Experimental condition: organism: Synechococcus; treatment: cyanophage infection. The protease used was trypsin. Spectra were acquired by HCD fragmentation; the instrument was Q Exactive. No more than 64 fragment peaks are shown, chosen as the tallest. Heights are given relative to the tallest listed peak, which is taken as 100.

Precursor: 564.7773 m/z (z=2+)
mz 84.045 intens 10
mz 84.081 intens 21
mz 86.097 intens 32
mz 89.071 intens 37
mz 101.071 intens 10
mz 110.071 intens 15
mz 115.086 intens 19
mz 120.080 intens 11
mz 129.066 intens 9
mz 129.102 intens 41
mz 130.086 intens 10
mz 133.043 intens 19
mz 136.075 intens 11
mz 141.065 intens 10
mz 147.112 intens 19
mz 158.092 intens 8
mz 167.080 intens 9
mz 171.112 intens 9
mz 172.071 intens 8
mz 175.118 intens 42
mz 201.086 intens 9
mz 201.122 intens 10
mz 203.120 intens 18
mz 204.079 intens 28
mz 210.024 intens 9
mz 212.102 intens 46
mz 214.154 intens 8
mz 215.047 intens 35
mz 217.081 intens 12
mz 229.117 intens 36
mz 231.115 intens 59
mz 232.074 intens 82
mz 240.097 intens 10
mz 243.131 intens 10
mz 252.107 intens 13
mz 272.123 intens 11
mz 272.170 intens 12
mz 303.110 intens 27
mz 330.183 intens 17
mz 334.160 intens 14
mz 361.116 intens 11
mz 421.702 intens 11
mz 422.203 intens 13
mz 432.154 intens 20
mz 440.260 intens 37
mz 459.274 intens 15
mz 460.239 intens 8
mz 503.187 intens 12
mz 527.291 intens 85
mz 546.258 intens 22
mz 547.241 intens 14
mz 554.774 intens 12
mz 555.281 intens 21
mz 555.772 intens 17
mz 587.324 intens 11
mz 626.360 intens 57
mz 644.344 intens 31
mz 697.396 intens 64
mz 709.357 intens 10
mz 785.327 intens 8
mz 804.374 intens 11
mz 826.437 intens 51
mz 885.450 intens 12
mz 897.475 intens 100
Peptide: AC[Carbamidomethyl]AEAVSPAPR - secure, 99%
Modified residues: carbamidomethylation on C2
Formula: C46H77N15O16S
Theoretical neutral mass: 1127.5393 Da
Precursor mass error: +0.6 ppm
Intensity explained: 48%
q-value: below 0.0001
Precursor neutral mass: 1127.540 Da
Residues the ladder does not order: A1-C2, P8-A9
Fragment matches: 897.48 y9; 527.29 y5; 232.07 b2; 697.40 y7; 626.36 y6; 826.44 y8; 175.12 y1; 440.26 y4; 204.08 a2; 303.11 b3; 432.15 b4; 133.04 imm. C(cam); 555.77 precursor-H2O²⁺; 503.19 b5; 272.17 y2; 272.12 internal-AEA; 361.12 internal-C[Carbamidomethyl]AE; 84.05 imm. E-H2O; 201.09 internal-AE; 171.11 internal-AV; 158.09 y1-NH3